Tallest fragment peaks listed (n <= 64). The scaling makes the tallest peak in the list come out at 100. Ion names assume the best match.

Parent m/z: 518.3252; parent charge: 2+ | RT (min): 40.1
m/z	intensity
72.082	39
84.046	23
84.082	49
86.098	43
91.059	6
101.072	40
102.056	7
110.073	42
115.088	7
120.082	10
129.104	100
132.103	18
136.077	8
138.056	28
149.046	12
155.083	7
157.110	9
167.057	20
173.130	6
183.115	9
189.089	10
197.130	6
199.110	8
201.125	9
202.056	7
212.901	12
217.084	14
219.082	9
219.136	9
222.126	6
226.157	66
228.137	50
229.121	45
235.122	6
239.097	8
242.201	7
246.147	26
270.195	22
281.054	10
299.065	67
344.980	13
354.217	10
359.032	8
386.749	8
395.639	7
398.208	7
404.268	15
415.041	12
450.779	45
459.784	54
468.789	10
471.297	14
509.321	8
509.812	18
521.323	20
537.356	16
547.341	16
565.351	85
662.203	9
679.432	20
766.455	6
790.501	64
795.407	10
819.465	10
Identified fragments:
* 72.082 = Imm-V
* 84.046 = Imm-Q-NH3
* 84.082 = Imm-K-NH3
* 86.098 = Imm-L/I
* 101.072 = Imm-Q
* 228.137 = y(2)-H2O
* 229.121 = y(2)-NH3
* 242.201 = a(2)
* 246.147 = y(2)
* 270.195 = b(2)
* 354.217 = int. PKQ
* 386.749 = b(7)-H2O 2+
* 450.779 = b(8)-H2O 2+
* 459.784 = b(8) 2+
* 471.297 = y(4)
* 509.321 = prec-H2O 2+
* 509.812 = prec-NH3 2+
* 537.356 = a(5)
* 547.341 = b(5)-H2O
* 565.351 = b(5)
* 766.455 = y(7)
* 790.501 = b(7)
Peptide: RLPPTPKQV
Estimated confidence: 0.99
Formula: C47H82N14O12
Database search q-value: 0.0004
Taxon: Homo sapiens
Measured neutral mass: 1034.636 Da
Residues whose order the peaks leave open: R1-L2, P3-T5, P6-K7

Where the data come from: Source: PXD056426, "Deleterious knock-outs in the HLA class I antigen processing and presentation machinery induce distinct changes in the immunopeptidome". The sample under study is from Homo sapiens. Experimental condition: strain: HAP1; material: cultured cells; extract: HLA class I immunopeptides (W6/32 immunoprecipitation). Digestion protocol: none (no protease). Setup: Q Exactive HF, HCD.